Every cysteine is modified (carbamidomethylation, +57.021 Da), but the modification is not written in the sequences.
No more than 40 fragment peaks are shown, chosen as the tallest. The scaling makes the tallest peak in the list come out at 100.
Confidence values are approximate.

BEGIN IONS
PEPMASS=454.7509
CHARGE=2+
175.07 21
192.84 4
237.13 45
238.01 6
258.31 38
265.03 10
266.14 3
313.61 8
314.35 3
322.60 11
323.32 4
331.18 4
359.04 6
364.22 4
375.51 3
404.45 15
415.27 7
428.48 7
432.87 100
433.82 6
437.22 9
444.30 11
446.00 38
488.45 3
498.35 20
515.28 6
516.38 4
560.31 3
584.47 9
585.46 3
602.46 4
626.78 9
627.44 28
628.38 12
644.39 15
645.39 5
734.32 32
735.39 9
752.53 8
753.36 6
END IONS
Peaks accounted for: 175.07 is y1, 237.13 is a2, 258.31 is y4 2+, 265.03 is b2, 322.60 is y5 2+, 331.18 is y2, 404.45 is y6 2+, 444.30 is y3, 446.00 is p-H2O 2+, 498.35 is y4-NH3, 515.28 is y4, 560.31 is b5-H2O, 644.39 is y5, 645.39 is y5 isotope, 734.32 is b6, 735.39 is b6 isotope
First choice: TYEALRR [very strong, 99%]
Chemical formula: C39H65N13O12; Theoretical neutral mass: 907.4876 Da; Matched intensity: 52%; Source protein: Roquin-1 (RC3H1, Q5TC82); Residues: 275-281; Protein's organism: Homo sapiens; Neutral mass: 907.487 Da; Order not fixed by the main ion series: none

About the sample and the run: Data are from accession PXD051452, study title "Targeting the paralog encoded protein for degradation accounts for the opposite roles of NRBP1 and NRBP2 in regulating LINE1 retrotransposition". The sample originates from Homo sapiens. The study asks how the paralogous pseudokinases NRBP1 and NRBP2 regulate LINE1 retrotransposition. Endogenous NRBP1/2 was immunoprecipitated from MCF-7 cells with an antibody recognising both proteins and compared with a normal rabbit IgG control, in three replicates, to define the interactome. Proteins were digested with trypsin. MS2 resolution: low (0.5 m/z tolerance).